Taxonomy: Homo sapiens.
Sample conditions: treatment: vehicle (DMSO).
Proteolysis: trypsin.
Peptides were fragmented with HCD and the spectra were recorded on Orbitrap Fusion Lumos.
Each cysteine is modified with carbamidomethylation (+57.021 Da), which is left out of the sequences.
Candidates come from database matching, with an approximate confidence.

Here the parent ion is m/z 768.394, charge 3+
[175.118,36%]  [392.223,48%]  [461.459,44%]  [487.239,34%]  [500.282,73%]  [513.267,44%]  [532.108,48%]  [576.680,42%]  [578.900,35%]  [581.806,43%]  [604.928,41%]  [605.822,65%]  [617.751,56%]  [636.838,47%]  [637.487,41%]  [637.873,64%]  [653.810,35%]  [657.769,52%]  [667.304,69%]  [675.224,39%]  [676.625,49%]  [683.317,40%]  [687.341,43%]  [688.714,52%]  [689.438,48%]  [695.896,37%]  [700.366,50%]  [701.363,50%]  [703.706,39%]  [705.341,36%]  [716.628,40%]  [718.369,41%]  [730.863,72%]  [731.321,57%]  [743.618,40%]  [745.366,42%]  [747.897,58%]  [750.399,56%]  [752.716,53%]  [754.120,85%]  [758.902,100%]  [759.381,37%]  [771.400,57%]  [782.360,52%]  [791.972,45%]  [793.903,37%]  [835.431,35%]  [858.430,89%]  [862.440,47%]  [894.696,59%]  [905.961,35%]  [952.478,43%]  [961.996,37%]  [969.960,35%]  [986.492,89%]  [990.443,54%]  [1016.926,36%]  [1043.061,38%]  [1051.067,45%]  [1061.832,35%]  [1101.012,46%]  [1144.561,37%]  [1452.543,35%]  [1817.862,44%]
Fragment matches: [(175.118, "y1"), (500.282, "y4"), (687.341, "b5-NH3"), (700.366, "y6"), (771.400, "y7"), (858.430, "y8"), (862.440, "b7"), (986.492, "y10"), (1144.561, "y12")]
Proposed peptide: K(gg)QSVFSAPSLSAGASAAEPLDR
How sure: 90%
Formula: C98H159N29O35
Intensity explained: 17%
Cleavages seen: 8 of 21
Taxon: Homo sapiens